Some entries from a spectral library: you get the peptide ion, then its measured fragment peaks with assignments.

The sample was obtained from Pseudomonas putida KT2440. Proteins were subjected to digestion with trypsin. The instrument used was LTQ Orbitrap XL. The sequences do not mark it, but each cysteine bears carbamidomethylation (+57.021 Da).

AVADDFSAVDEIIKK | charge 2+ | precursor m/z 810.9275
120.08;0.03 = immonium F
129.10;0.20 = y1-H2O
143.12;1.00 = a2
147.11;0.04 = y1
171.11;0.87 = b2
242.15;0.12 = b3
275.21;0.22 = y2
302.10;0.31 = internal ADD
388.29;0.11 = y3
630.42;0.09 = y5
690.35;0.03 = y12(2+)
725.87;0.32 = y13(2+)
745.44;0.15 = y6
844.51;0.20 = y7
915.55;0.27 = y8
1002.58;0.65 = y9
1149.65;0.29 = y10
1264.67;0.17 = y11
1379.71;0.24 = y12
1450.73;0.40 = y13
Posterior probability: 0.99